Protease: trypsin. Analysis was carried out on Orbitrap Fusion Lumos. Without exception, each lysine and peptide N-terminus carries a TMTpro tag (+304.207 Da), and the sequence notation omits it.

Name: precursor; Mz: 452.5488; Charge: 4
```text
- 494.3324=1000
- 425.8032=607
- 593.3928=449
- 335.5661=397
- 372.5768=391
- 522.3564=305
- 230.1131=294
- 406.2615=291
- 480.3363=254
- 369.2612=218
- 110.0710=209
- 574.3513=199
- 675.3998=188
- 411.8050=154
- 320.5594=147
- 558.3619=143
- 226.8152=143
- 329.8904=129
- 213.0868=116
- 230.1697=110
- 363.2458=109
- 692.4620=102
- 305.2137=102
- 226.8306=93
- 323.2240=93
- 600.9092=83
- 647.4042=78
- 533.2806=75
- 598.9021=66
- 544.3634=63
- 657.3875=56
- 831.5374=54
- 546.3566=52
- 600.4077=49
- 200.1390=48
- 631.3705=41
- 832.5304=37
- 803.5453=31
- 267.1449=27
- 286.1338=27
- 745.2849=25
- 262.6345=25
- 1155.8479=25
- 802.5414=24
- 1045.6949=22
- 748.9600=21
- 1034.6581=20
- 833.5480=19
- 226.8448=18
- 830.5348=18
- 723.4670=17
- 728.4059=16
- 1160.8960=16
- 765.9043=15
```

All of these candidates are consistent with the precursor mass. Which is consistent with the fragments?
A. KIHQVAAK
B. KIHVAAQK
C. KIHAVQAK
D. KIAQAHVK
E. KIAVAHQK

KIHQVAAK, option A. The number of matched b and y ions is 9 for A, 4 for B, 5 for C, 2 for D and 2 for E.

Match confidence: very high
Fragment assignments:
110.0710  imm H
305.2137  tag ion
329.8904  b3+++
369.2612  b1++
372.5768  b4+++
425.8032  b2++
494.3324  b3++
522.3564  y2
558.3619  b4++
593.3928  y3
692.4620  y4